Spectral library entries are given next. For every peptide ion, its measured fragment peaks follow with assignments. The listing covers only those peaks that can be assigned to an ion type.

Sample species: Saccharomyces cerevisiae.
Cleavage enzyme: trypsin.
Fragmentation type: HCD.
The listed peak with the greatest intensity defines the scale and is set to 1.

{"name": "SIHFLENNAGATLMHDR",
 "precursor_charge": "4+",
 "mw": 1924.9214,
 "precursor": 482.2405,
 "peak_list": {"102.055": [0.222, "Imm-E"],"104.054": [0.330, "Imm-M"],"110.071": [0.811, "Imm-H"],"120.081": [0.655, "Imm-F"],"173.129": [1.000, "a2"],"175.119": [0.487, "y1"],"201.125": [0.274, "b2"],"290.146": [0.125, "y2"],"338.184": [0.256, "b3"],"386.695": [0.179, "y6++"],"413.209": [0.145, "y7-H2O++"],"427.207": [0.510, "y3"],"450.724": [0.184, "y8++"],"485.255": [0.285, "b4"],"486.252": [0.162, "y9++"],"540.247": [0.131, "y4-H2O"],"558.248": [0.924, "y4"],"671.335": [0.407, "y5"],"772.378": [0.446, "y6"]}}
Certainty: 99%

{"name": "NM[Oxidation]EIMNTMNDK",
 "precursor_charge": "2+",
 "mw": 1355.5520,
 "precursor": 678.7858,
 "peak_list": {"102.055": [0.125, "Imm-E"],"104.054": [0.227, "Imm-M"],"129.103": [0.352, "y1-H2O"],"130.087": [0.132, "y1-NH3"],"147.114": [0.227, "y1"],"198.088": [0.248, "b2-CH4SO"],"218.097": [0.352, "int(MN-CO)"],"244.134": [0.140, "y2-H2O"],"245.060": [0.153, "b2-NH3"],"246.093": [0.459, "int(MN)"],"262.087": [0.817, "b2"],"262.142": [0.278, "y2"],"327.129": [0.142, "b3-CH4SO"],"347.139": [0.125, "int(MNT)"],"374.102": [0.148, "b3-NH3"],"376.184": [0.494, "y3"],"391.131": [0.387, "b3"],"507.228": [0.310, "y4"],"608.273": [0.487, "y5"],"722.318": [0.647, "y6"],"853.356": [1.000, "y7"],"966.433": [0.703, "y8"],"1077.459": [0.140, "y9-H2O"],"1095.484": [0.506, "y9"]}}
Certainty: 99%

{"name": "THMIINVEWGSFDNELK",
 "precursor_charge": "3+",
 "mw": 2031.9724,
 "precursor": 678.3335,
 "peak_list": {"102.055": [0.294, "Imm-E"],"110.072": [0.236, "Imm-H"],"120.081": [0.348, "Imm-F"],"129.103": [0.582, "y1-H2O"],"130.087": [0.305, "y1-NH3"],"147.114": [0.913, "y1"],"159.092": [1.000, "Imm-W"],"260.199": [0.489, "y2"],"370.158": [0.375, "b3"],"483.240": [0.190, "b4"],"539.759": [0.159, "y9-NH3++"],"596.327": [0.169, "b5"],"710.373": [0.464, "b6"],"765.372": [0.147, "y6"],"809.434": [0.242, "b7"],"909.438": [0.439, "y8"],"938.473": [0.162, "b8"],"1095.528": [0.294, "y9"]}}
Certainty: 99%